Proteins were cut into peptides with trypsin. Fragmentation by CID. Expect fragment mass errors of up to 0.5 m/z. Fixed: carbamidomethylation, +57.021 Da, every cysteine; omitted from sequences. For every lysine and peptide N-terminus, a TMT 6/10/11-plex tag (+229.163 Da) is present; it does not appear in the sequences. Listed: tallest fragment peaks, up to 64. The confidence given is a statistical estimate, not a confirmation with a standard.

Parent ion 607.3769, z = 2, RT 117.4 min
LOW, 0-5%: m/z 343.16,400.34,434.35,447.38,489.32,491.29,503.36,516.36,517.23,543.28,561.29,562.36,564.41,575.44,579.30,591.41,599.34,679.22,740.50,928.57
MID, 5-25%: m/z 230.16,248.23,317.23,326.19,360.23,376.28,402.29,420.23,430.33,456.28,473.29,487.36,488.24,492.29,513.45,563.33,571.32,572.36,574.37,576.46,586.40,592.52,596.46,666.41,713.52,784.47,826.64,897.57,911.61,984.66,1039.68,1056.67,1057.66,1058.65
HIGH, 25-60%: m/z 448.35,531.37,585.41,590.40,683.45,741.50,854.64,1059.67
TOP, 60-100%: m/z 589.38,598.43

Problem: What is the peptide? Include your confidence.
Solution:
1. SLTPLLGQR | very strong

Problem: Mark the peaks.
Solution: 317.23 b1; 343.16 y3-NH3; 360.23 y3; 402.29 a2; 430.33 b2; 456.28 y4-NH3; 473.29 y4; 503.36 a3; 513.45 b3-H2O; 531.37 b3; 586.40 y5; 598.43 p-H2O 2+; 666.41 y6-NH3; 683.45 y6; 713.52 a5; 741.50 b5; 784.47 y7; 826.64 a6; 854.64 b6; 897.57 y8; 911.61 b7; 1039.68 b8

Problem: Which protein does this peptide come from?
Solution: Epoxide hydrolase 1 (Ephx1, Q9D379), residues 259 to 267.